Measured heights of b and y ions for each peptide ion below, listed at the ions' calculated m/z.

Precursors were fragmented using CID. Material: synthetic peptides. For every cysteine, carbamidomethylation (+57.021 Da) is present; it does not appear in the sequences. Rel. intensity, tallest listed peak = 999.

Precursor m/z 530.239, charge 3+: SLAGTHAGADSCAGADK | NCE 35
201.123 68 b2
231.121 1 y5^2+
262.140 3 y2
272.160 12 b3
284.148 1 b6^2+
311.137 2 y6^2+
319.666 1 b7^2+
329.182 1 b4
333.177 1 y3
348.177 1 b8^2+
354.653 5 y7^2+
383.696 2 b9^2+
390.198 6 y4
412.166 5 y8^2+
430.230 2 b5
441.209 7 b10^2+
447.685 1 y9^2+
461.235 9 y5
476.195 3 y10^2+
564.741 3 b12^2+
567.289 2 b6
580.243 3 y12^2+
600.259 2 b13^2+
621.266 6 y6
628.770 2 b14^2+
630.767 10 y13^2+
638.326 1 b7
659.278 114 y14^2+
664.288 3 b15^2+
694.797 999 y15^2+
695.347 999 b8
708.298 10 y7
721.802 4 b16^2+
751.339 3 y16^2+
766.384 4 b9
823.325 4 y8
881.411 2 b10
894.362 1 y9
951.384 2 y10
968.443 1 b11
1022.421 1 y11
1128.474 1 b12
1260.527 1 y13

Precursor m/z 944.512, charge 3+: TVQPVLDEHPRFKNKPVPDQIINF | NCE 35
280.129 4 y2
329.182 18 b3
393.213 6 y3
426.235 2 b4
506.297 2 y4
510.261 3 b9^2+
525.303 6 b5
634.356 18 y5
638.387 8 b6
710.373 4 b12^2+
749.383 4 y6
753.414 9 b7
774.420 13 b13^2+
780.433 126 y13^2+
831.442 6 b14^2+
846.436 69 y7
858.483 9 y14^2+
882.457 15 b8
895.489 37 b15^2+
907.010 65 y15^2+
975.539 41 y16^2+
993.550 60 b17^2+
1019.516 18 b9
1040.060 72 y17^2+
1042.076 2 b18^2+
1042.557 18 y9
1097.574 52 y18^2+
1099.589 52 b19^2+
1116.568 2 b10
1154.116 78 y19^2+
1163.619 14 b20^2+
1170.652 18 y10
1203.650 32 y20^2+
1220.161 46 b21^2+
1252.176 999 y21^2+
1272.670 2 b11
1276.703 62 b22^2+
1284.695 9 y11
1316.206 79 y22^2+
1333.724 4 b23^2+
1412.790 1 y12
1547.833 1 b13
1559.858 1 y13
1715.959 1 y14
1813.012 1 y15
1950.071 1 y16

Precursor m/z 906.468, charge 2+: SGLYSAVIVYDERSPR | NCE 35
258.145 10 b3
272.172 33 y2
359.204 109 y3
421.208 45 b4
508.240 13 b5
511.257 8 y8^2+
515.305 280 y4
567.799 65 y9^2+
579.277 82 b6
617.333 21 y10^2+
644.347 999 y5
652.852 39 y11^2+
678.346 204 b7
696.367 95 y12^2+
727.370 13 b13^2+
759.374 92 y6
777.899 82 y13^2+
791.430 195 b8
819.412 16 b15^2+
834.441 47 y14^2+
890.498 125 b9
922.438 41 y7
1021.506 71 y8
1053.562 48 b10
1134.590 67 y9
1168.589 68 b11
1233.659 38 y10
1297.631 41 b12
1304.696 19 y11
1391.728 8 y12
1453.732 86 b13
1540.764 70 b14
1637.817 17 b15
1724.897 1 y15

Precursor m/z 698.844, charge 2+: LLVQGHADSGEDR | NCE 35
227.175 101 b2
290.146 156 y2
326.244 46 b3
360.214 9 b7^2+
375.157 12 y7^2+
419.188 17 y3
443.686 82 y8^2+
454.302 42 b4
461.243 8 b9^2+
472.197 98 y9^2+
476.210 55 y4
511.324 68 b5
536.226 309 y10^2+
554.275 7 b11^2+
563.242 527 y5
585.760 999 y11^2+
642.302 213 y12^2+
648.383 212 b6
678.269 301 y6
719.420 112 b7
749.306 397 y7
834.447 320 b8
886.365 307 y8
921.479 33 b9
943.386 703 y9
978.500 16 b10
1071.445 202 y10
1107.543 150 b11
1170.513 118 y11
1222.570 111 b12
1283.597 2 y12

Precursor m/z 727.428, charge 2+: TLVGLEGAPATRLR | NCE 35
215.139 83 b2
288.203 164 y2
314.207 48 b3
371.229 139 b4
392.743 54 y7^2+
421.254 999 y8^2+
444.304 70 y3
484.313 98 b5
485.775 496 y9^2+
542.317 203 y10^2+
545.352 137 y4
570.828 223 y11^2+
583.830 65 b12^2+
613.356 302 b6
616.389 65 y5
620.362 730 y12^2+
640.372 65 b13^2+
670.377 112 b7
676.904 139 y13^2+
713.442 683 y6
741.414 61 b8
784.479 96 y7
838.467 32 b9
841.500 930 y8
909.504 36 b10
970.543 245 y9
1083.627 71 y10
1140.648 199 y11
1166.653 199 b12
1239.717 56 y12
1279.737 424 b13
1352.801 10 y13